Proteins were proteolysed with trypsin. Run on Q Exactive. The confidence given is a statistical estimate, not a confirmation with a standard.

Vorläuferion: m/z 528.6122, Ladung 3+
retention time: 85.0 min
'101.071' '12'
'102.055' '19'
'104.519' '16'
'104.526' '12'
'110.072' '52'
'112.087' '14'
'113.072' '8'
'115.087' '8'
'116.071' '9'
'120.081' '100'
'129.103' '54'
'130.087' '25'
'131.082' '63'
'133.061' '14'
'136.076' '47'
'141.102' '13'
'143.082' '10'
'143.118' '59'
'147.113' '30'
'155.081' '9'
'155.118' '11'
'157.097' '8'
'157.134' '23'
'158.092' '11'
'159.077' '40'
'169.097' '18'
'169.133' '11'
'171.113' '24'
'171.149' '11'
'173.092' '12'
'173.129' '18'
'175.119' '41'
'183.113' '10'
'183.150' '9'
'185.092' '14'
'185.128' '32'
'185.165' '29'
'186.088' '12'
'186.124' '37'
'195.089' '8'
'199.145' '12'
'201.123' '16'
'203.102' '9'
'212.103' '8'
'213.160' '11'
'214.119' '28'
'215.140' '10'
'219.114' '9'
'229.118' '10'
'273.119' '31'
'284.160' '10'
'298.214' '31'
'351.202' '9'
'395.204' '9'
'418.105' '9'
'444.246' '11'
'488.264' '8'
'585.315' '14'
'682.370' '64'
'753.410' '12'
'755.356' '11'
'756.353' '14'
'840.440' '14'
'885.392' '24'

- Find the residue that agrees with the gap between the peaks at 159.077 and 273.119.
  They sit 114.042 apart, and that matches asparagine (N) (residue mass 114.043).

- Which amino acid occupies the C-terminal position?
  Residue: lysine (K).

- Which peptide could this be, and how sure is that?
  * SANVVTTASAPPHGFK, probability 0.99

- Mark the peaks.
  110.072 [imm. H] | 120.081 [imm. F] | 129.103 [y1-H2O] | 130.087 [y1-NH3] | 131.082 [a2] | 147.113 [y1] | 159.077 [b2] | 273.119 [b3] | 351.202 [y3] | 488.264 [y4] | 585.315 [y5] | 682.370 [y6] | 753.410 [y7] | 840.440 [y8]

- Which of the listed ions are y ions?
  y1, y3, y4, y5, y6, y7 and y8.

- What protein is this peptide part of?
  ABC transporter, substrate-binding protein, family 3 (L490_1192, A0ABR4R886), residues 35 to 50.

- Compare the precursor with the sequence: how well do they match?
  Calc. m/z 528.6107, error +2.8 ppm.